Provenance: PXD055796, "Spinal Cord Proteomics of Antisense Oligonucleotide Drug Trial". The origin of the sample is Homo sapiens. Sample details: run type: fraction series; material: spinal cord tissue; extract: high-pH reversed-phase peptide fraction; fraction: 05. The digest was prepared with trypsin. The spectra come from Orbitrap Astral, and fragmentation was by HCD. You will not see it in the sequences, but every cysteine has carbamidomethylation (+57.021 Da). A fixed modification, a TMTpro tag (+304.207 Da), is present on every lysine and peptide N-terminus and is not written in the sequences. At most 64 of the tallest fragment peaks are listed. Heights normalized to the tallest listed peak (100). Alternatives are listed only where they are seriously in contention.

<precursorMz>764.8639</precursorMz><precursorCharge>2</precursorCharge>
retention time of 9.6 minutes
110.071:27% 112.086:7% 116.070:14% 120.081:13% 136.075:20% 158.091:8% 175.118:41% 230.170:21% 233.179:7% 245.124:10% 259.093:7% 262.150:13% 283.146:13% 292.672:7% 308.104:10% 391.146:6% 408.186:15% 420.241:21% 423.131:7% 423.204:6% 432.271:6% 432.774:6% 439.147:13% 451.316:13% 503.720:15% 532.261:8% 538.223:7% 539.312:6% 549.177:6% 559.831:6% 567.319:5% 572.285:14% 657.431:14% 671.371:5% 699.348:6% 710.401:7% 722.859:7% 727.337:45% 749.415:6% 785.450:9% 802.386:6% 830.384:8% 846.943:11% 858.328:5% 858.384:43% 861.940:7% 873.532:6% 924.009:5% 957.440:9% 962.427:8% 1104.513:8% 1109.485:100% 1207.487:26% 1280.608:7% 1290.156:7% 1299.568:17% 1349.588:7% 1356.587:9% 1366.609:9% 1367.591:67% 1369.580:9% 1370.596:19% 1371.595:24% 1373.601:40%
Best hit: DFCMVFYSR
Posterior probability: 0.99
Chemical formula: C63[13C]7H102N14[15N]2O18S2
Calculated monoisotopic mass: 1527.7175 Da
Error: -2.8 ppm
Species: Homo sapiens
Order not shown by the fragments: none
Peak annotations: 175.118: y1 | 262.150: y2 | 572.285: y4 | 802.386: y6 | 962.427: y7 | 1109.485: y8 | 420.241: b1 | 567.319: b2 | 727.337: b3 | 858.384: b4 | 957.440: b5 | 1104.513: b6 | 158.091: y1-NH3 | 245.124: y2-NH3 | 408.186: y3-NH3 | 539.312: a2 | 699.348: a3 | 830.384: a4 | 308.104: internal-FC | 391.146: internal-CMV | 439.147: internal-FCM | 112.086: R-NH3 immonium | 120.081: F immonium | 136.075: Y immonium